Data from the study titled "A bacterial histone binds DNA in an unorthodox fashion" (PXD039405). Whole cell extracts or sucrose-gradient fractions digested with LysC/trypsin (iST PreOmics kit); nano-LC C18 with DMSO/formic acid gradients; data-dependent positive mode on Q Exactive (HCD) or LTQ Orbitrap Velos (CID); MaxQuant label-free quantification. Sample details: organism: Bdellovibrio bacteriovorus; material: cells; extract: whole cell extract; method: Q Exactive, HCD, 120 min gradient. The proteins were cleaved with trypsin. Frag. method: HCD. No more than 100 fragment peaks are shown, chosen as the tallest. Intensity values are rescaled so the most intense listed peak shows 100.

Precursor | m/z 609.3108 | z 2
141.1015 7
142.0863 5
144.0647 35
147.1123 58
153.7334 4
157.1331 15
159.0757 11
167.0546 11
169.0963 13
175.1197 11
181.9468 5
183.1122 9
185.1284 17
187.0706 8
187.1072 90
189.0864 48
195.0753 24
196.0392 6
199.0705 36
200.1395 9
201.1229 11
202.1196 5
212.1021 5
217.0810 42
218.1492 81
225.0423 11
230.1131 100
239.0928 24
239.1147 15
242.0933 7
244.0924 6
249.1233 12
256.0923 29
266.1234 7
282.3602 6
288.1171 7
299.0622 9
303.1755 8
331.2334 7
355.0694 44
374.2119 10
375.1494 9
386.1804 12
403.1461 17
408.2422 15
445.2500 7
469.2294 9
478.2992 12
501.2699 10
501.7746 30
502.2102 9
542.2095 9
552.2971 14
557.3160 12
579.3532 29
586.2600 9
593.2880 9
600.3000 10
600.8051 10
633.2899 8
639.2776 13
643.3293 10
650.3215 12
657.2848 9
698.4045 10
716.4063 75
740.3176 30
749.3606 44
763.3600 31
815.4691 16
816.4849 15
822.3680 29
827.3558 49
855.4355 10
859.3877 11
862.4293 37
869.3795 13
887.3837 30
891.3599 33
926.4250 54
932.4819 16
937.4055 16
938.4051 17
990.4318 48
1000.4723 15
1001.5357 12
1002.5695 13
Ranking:
1. DTGEVHTFIAK	99%
Modifications: none
Molecular formula: C54H84N14O18
Calculated mass: 1216.6088 Da
Cleavages seen: 8 of 10
From protein: L-aspartate oxidase (B9G79_03740, A0A1Z3N5J2)
Residues: 188-198
Taxon: Bdellovibrio bacteriovorus
Measured neutral mass: 1216.607 Da
Peak identities: 147.11 is y(1); 189.09 is a(2); 199.07 is b(2)-H2O; 200.14 is y(2)-H2O; 201.12 is y(2)-NH3; 217.08 is b(2); 218.15 is y(2); 256.09 is b(3)-H2O; 288.12 is internal TGE; 331.23 is y(3); 375.15 is a(4); 386.18 is internal HTF; 403.15 is b(4); 408.24 is y(7)++; 478.30 is y(4); 501.27 is y(9)++; 502.21 is b(5); 579.35 is y(5); 600.30 is p-H2O++; 600.81 is p-NH3++; 639.28 is b(6); 698.40 is y(6)-H2O; 716.41 is y(6); 740.32 is b(7); 815.47 is y(7); 859.39 is a(8); 869.38 is b(8)-H2O; 887.38 is b(8); 1000.47 is b(9); 1001.54 is y(9)